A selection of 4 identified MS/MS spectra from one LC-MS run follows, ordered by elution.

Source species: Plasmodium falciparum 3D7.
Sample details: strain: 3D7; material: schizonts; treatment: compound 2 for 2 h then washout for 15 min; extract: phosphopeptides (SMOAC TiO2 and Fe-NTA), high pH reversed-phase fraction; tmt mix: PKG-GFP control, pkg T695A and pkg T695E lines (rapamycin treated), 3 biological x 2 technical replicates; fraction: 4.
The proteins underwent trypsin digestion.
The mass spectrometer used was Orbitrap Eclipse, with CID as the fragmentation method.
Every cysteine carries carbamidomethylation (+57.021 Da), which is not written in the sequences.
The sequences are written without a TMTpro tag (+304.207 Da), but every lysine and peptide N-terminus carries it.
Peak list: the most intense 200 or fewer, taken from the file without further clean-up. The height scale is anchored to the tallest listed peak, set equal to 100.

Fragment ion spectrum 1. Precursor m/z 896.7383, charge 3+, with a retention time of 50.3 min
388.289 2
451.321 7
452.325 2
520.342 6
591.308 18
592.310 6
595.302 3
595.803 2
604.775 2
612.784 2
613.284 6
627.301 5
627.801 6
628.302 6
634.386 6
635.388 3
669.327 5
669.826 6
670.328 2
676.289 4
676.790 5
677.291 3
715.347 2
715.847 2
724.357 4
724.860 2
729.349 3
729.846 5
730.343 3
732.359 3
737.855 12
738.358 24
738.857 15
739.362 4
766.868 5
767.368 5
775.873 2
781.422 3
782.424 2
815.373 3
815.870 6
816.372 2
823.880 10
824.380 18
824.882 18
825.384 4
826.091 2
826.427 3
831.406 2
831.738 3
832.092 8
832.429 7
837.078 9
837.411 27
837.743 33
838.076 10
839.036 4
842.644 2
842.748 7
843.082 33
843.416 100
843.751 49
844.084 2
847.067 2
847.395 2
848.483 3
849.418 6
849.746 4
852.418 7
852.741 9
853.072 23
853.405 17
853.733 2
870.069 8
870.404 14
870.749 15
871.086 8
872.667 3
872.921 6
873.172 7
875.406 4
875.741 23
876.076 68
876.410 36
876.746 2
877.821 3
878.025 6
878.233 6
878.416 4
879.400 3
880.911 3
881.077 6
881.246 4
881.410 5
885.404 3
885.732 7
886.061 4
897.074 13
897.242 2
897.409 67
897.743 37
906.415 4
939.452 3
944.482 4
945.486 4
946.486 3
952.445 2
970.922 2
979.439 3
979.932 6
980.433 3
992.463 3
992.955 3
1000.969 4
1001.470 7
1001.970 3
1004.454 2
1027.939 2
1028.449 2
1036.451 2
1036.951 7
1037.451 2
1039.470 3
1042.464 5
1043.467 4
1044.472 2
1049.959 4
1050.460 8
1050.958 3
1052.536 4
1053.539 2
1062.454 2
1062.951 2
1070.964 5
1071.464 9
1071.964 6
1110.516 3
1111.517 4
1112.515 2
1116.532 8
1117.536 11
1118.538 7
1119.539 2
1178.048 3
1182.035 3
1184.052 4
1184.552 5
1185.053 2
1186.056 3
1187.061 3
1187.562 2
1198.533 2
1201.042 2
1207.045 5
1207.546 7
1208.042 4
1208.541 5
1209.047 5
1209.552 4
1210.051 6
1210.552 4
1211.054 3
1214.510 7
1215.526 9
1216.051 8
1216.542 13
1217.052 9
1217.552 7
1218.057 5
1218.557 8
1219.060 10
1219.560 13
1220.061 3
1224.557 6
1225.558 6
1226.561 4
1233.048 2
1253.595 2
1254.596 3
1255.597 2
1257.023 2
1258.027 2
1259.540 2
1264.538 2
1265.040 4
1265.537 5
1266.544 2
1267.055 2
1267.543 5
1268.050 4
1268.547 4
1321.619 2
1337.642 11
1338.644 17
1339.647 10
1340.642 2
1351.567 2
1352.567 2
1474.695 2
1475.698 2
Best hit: GNDFNSGNNIHGDYM[Oxidation]NS[Phospho]K [firm]
PTMs: oxidation on M15 and phosphorylation on S17 | Source protein: Zinc finger protein, putative (PF3D7_1433400, Q8ILC9) | Location: 4833-4850
Ion assignments: 451.321 [y1] | 732.359 [y3] | 879.400 [y4] | 1042.464 [y5] | 1214.510 [y7] | 1351.567 [y8] | 676.289 [y8++] | 591.308 [b3] | 852.418 [b5] | 939.452 [b6] | 1110.516 [b8] | 1224.557 [b9] | 1337.642 [b10] | 1474.695 [b11] | 737.855 [b11++] | 823.880 [b13++] | 520.342 [y2-H3PO4] | 634.386 [y3-H3PO4] | 781.422 [y4-H3PO4] | 944.482 [y5-H3PO4] | 1116.532 [y7-H3PO4] | 1253.595 [y8-H3PO4] | 627.301 [y8-H3PO4++] | 979.439 [b7-NH3] | 815.373 [b13-NH3++] | 875.406 [parent-CH4SO+++] | 452.325 [y1 13C] | 592.310 [b3 13C] | 627.801 [y8-H3PO4++ 13C] | 628.302 [y8-H3PO4++ 13C2] | 635.388 [y3-H3PO4 13C] | 676.790 [y8++ 13C] | 677.291 [y8++ 13C2] | 782.424 [y4-H3PO4 13C] | 815.870 [b13-NH3++ 13C] | 816.372 [b13-NH3++ 13C2] | 824.380 [b13++ 13C] | 824.882 [b13++ 13C2] | 825.384 [b13++ 13C3] | 945.486 [y5-H3PO4 13C] | 946.486 [y5-H3PO4 13C2] | 1043.467 [y5 13C] | 1044.472 [y5 13C2] | 1111.517 [b8 13C] | 1112.515 [b8 13C2] | 1117.536 [y7-H3PO4 13C] | 1118.538 [y7-H3PO4 13C2] | 1119.539 [y7-H3PO4 13C3] | 1225.558 [b9 13C] | 1226.561 [b9 13C2] | 1338.644 [b10 13C] | 1339.647 [b10 13C2] | 1340.642 [b10 13C3] | 1352.567 [y8 13C] | 1475.698 [b11 13C]

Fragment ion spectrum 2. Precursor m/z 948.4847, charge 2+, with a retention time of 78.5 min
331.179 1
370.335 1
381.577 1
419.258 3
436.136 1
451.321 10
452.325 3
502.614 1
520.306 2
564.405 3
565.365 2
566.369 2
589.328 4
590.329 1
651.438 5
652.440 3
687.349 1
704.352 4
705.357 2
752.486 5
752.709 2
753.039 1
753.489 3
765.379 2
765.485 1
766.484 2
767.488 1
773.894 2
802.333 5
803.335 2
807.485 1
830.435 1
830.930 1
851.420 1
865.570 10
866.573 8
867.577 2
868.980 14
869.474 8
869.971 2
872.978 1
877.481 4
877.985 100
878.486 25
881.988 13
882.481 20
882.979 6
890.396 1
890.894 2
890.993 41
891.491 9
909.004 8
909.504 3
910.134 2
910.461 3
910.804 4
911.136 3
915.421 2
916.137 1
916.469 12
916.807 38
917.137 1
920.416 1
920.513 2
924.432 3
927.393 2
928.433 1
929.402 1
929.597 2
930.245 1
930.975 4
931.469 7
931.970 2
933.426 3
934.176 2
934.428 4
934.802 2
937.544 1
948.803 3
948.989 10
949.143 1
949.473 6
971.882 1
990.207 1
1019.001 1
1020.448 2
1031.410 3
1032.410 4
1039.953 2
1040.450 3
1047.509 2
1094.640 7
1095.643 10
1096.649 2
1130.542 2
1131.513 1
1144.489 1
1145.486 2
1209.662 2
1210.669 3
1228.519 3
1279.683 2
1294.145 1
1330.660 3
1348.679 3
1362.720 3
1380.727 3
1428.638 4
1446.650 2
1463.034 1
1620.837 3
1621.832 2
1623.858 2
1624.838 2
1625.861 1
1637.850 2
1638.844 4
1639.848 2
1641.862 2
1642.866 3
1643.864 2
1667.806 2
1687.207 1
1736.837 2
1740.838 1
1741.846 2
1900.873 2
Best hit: NTS[Phospho]DNDLTSLK [good]
PTMs: phosphorylation on S3 | Source protein: AP2/ERF domain-containing protein PFD0985w (PFD0985w, Q8I1N6) | Location: 1872-1882
Ion assignments: 451.321 [y1] | 564.405 [y2] | 651.438 [y3] | 752.486 [y4] | 865.570 [y5] | 1094.640 [y7] | 1209.662 [y8] | 419.258 [b1] | 520.306 [b2] | 802.333 [b4] | 1031.410 [b6] | 1144.489 [b7] | 589.328 [b3-H3PO4] | 704.352 [b4-H3PO4] | 933.426 [b6-H3PO4] | 1228.519 [b8-NH3] | 1428.638 [b10-NH3] | 452.325 [y1 13C] | 590.329 [b3-H3PO4 13C] | 652.440 [y3 13C] | 705.357 [b4-H3PO4 13C] | 753.489 [y4 13C] | 803.335 [b4 13C] | 866.573 [y5 13C] | 867.577 [y5 13C2] | 1032.410 [b6 13C] | 1145.486 [b7 13C] | 1210.669 [y8 13C]

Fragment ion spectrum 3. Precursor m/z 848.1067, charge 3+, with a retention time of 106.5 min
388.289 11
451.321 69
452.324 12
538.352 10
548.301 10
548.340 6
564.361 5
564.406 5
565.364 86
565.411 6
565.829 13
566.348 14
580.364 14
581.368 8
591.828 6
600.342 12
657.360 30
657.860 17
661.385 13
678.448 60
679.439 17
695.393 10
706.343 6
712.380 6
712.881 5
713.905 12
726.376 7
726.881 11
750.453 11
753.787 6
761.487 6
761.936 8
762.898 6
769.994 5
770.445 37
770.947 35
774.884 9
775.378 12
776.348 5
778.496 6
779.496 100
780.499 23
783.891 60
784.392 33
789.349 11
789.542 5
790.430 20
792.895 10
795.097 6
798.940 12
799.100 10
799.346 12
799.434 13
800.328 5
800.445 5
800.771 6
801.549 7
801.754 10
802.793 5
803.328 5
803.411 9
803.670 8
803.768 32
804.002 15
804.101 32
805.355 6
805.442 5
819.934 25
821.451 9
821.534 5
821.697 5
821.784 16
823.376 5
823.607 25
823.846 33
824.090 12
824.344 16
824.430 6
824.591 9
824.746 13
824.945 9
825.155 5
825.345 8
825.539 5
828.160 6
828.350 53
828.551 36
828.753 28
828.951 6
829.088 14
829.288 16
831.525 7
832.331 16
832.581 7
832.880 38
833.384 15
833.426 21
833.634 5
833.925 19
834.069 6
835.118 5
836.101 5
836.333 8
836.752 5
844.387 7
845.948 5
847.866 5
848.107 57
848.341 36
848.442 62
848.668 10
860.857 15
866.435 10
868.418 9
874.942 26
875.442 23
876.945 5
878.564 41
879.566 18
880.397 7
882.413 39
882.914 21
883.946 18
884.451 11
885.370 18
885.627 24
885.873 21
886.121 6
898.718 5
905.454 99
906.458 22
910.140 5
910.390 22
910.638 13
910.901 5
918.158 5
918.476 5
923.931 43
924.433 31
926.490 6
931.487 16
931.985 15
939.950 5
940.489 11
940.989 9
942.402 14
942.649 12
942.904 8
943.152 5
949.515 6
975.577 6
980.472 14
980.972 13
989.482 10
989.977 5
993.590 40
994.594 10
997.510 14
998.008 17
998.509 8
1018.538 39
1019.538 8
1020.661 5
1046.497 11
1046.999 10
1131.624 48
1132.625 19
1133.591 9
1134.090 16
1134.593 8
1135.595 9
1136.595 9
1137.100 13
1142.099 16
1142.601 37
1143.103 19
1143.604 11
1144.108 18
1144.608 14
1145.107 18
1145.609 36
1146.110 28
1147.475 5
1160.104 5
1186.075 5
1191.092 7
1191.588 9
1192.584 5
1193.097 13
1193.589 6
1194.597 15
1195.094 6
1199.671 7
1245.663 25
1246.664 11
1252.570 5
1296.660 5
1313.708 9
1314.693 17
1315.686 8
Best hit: NELEDIINS[Phospho]HDVTLNK [firm]
PTMs: phosphorylation on S9 | Source protein: Uncharacterized protein (PF3D7_1239800, Q8I525) | Location: 5054-5069
Ion assignments: 451.321 [y1] | 565.364 [y2] | 678.448 [y3] | 779.496 [y4] | 878.564 [y5] | 993.590 [y6] | 565.829 [y7++] | 706.343 [y9++] | 762.898 [y10++] | 876.945 [y12++] | 548.301 [b2] | 661.385 [b3] | 790.430 [b4] | 905.454 [b5] | 1018.538 [b6] | 1131.624 [b7] | 1245.663 [b8] | 832.880 [b11++] | 882.413 [b12++] | 989.482 [b14++] | 1046.497 [b15++] | 548.340 [y2-NH3] | 761.487 [y4-H2O] | 975.577 [y6-H2O] | 1199.671 [y8-H3PO4] | 600.342 [y8-H3PO4++] | 1313.708 [y9-H3PO4] | 657.360 [y9-H3PO4++] | 713.905 [y10-H3PO4++] | 770.445 [y11-H3PO4++] | 1314.693 [b9-H3PO4] | 726.376 [b10-H3PO4++] | 783.891 [b11-H3PO4++] | 833.426 [b12-H3PO4++] | 883.946 [b13-H3PO4++] | 923.931 [b13-H2O++] | 940.489 [b14-H3PO4++] | 980.472 [b14-H2O++] | 997.510 [b15-H3PO4++] | 848.107 [parent+++] | 452.324 [y1 13C] | 657.860 [y9-H3PO4++ 13C] | 726.881 [b10-H3PO4++ 13C] | 770.947 [y11-H3PO4++ 13C] | 780.499 [y4 13C] | 784.392 [b11-H3PO4++ 13C] | 833.384 [b11++ 13C] | 833.925 [b12-H3PO4++ 13C] | 848.442 [parent+++ 13C] | 879.566 [y5 13C] | 882.914 [b12++ 13C] | 884.451 [b13-H3PO4++ 13C] | 906.458 [b5 13C] | 924.433 [b13-H2O++ 13C] | 940.989 [b14-H3PO4++ 13C] | 980.972 [b14-H2O++ 13C] | 989.977 [b14++ 13C] | 994.594 [y6 13C] | 998.008 [b15-H3PO4++ 13C] | 998.509 [b15-H3PO4++ 13C2] | 1019.538 [b6 13C] | 1046.999 [b15++ 13C] | 1132.625 [b7 13C] | 1246.664 [b8 13C] | 1315.686 [b9-H3PO4 13C]

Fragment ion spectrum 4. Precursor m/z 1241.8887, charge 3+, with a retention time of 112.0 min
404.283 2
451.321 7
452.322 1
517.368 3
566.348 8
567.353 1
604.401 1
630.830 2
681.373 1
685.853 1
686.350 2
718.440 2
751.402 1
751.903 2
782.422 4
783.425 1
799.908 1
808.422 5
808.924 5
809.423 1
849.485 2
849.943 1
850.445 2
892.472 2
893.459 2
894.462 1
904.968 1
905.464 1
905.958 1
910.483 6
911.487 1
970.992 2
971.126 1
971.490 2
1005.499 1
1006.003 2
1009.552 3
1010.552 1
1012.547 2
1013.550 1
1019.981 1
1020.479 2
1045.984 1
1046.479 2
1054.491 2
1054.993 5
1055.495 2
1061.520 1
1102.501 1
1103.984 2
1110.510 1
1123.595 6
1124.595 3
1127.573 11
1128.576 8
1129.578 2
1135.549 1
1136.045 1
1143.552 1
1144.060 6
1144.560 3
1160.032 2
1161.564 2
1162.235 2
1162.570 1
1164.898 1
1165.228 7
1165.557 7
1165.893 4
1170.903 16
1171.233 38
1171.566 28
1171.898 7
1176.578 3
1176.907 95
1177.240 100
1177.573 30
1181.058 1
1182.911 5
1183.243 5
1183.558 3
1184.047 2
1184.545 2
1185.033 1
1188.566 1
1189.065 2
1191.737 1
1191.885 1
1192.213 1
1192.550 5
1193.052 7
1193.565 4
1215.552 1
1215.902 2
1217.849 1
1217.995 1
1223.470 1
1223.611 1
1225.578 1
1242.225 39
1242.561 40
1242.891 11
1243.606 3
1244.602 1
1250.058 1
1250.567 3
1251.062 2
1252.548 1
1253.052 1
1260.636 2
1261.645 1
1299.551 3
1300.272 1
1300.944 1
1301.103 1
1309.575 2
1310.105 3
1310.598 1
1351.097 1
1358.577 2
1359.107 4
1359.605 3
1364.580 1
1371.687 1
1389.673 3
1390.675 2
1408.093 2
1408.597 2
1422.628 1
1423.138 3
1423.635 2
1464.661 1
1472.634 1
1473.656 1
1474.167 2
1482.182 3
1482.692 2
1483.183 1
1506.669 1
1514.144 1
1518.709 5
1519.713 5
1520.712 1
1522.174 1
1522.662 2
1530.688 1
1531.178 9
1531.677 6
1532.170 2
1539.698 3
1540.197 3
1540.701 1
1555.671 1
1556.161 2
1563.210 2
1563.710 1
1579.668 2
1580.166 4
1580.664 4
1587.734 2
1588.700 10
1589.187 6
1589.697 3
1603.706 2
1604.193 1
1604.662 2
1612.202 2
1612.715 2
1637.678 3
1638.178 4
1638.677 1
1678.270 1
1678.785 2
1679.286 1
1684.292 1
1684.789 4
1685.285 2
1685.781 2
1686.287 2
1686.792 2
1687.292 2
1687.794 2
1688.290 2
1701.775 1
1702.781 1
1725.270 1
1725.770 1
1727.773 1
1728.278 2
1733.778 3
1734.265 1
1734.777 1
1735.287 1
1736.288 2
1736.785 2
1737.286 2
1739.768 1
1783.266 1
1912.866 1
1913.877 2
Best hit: VISNMYDDFES[Phospho]NQT[Phospho]NIQHNVQTDDK [firm]
PTMs: phosphorylation on S11 and phosphorylation on T14 | Source protein: MCL1 domain-containing protein, putative (PF3D7_1305000, Q8IER6) | Location: 663-687
Ion assignments: 451.321 [y1] | 566.348 [y2] | 681.373 [y3] | 782.422 [y4] | 910.483 [y5] | 1009.552 [y6] | 1123.595 [y7] | 630.830 [y8++] | 751.402 [y10++] | 808.422 [y11++] | 1019.981 [y14++] | 404.283 [b1] | 517.368 [b2] | 604.401 [b3] | 718.440 [b4] | 849.485 [b5] | 1012.547 [b6] | 1127.573 [b7] | 1389.673 [b9] | 1518.709 [b10] | 1579.668 [b23++] | 892.472 [y5-H2O] | 893.459 [y5-NH3] | 1371.687 [y9-NH3] | 685.853 [y9-H2O++] | 686.350 [y9-NH3++] | 799.908 [y11-NH3++] | 849.943 [y12-H3PO4++] | 970.992 [y14-H3PO4++] | 1054.491 [y15-H3PO4++] | 1192.550 [y17-H3PO4++] | 1250.058 [y18-H3PO4++] | 1225.578 [b8-NH3] | 1587.734 [b11-H3PO4] | 1701.775 [b12-H3PO4] | 1422.628 [b21-H3PO4++] | 1530.688 [b23-H3PO4++] | 452.322 [y1 13C] | 567.353 [y2 13C] | 751.903 [y10++ 13C] | 783.425 [y4 13C] | 808.924 [y11++ 13C] | 809.423 [y11++ 13C2] | 850.445 [y12-H3PO4++ 13C] | 894.462 [y5-NH3 13C] | 911.487 [y5 13C] | 971.490 [y14-H3PO4++ 13C] | 1010.552 [y6 13C] | 1013.550 [b6 13C] | 1020.479 [y14++ 13C] | 1054.993 [y15-H3PO4++ 13C] | 1055.495 [y15-H3PO4++ 13C2] | 1124.595 [y7 13C] | 1128.576 [b7 13C] | 1129.578 [b7 13C2] | 1193.052 [y17-H3PO4++ 13C] | 1390.675 [b9 13C] | 1423.138 [b21-H3PO4++ 13C] | 1423.635 [b21-H3PO4++ 13C2] | 1519.713 [b10 13C] | 1520.712 [b10 13C2] | 1580.166 [b23++ 13C] | 1580.664 [b23++ 13C2] | 1702.781 [b12-H3PO4 13C]